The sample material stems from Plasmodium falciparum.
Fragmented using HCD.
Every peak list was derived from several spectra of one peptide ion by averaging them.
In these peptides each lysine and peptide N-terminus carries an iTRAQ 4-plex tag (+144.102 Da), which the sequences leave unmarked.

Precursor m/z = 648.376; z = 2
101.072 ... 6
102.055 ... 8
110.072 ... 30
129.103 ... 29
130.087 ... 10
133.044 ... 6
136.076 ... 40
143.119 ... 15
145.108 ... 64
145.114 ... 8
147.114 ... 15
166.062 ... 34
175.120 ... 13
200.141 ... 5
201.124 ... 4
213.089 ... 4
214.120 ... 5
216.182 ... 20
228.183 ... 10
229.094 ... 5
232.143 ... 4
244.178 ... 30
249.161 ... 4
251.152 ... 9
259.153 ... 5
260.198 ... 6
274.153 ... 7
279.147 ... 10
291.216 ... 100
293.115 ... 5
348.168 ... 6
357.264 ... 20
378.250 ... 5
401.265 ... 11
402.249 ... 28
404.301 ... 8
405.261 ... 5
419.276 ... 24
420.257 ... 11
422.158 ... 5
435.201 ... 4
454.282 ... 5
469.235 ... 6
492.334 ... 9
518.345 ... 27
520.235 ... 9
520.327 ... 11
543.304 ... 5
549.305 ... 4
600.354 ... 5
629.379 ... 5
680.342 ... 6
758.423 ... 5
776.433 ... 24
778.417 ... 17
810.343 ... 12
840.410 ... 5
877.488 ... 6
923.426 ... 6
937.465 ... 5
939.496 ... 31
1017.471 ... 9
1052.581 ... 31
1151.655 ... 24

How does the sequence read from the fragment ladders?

The precursor is at m/z 648.376, its charge is 2+, and its neutral mass is 1294.737 Da.

y series, read from the C-terminus, starting from water plus a proton (19.018):
y1 291.216: +272.198 = K(+144.10)
y2 419.276: +128.060 = Q
y3 518.345: +99.069 = V
y5 776.433: +258.088 = a mass that would fit E + E
y6 939.496: +163.063 = Y
y7 1052.581: +113.085 = L/I
From the final y ion to the whole peptide (MH+): 243.16 = V with the terminal +144.10

b series, N-terminal end first, starting from the mass of a proton (1.007):
b1 244.178: +243.171 = V with the terminal +144.10
b2 357.264: +113.086 = L/I
b3 520.327: +163.063 = Y
b5 778.417: +258.090 = a mass that would fit E + E
b6 877.488: +99.071 = V
Interval from the last b ion to the full peptide (MH+ less H2O): 400.25 = a gap that fits K(+144.10) + Q (order open)

What the steps support is VLY[258.090]VQK; they leave the rest open. Leu and Ile weigh the same, so both are written L.

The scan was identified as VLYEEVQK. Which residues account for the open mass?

Gap 258.090 -> EE (258.085)
The whole peptide comes to 1294.738 Da, against 1294.737 measured.

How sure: near certain, 99%
What each peak is:
mz,ion
101.072,immonium Q
102.055,immonium E
136.076,immonium Y
145.108,cleaved tag
216.182,a1+
244.178,b1+
291.216,y1+
293.115,int. YE
357.264,b2+
401.265,y2-H2O+
402.249,y2-NH3+
419.276,y2+
422.158,int. YEE
492.334,a3+
518.345,y3+
520.327,b3+
629.379,y4-H2O+
758.423,y5-H2O+
776.433,y5+
778.417,b5+
877.488,b6+
939.496,y6+
1052.581,y7+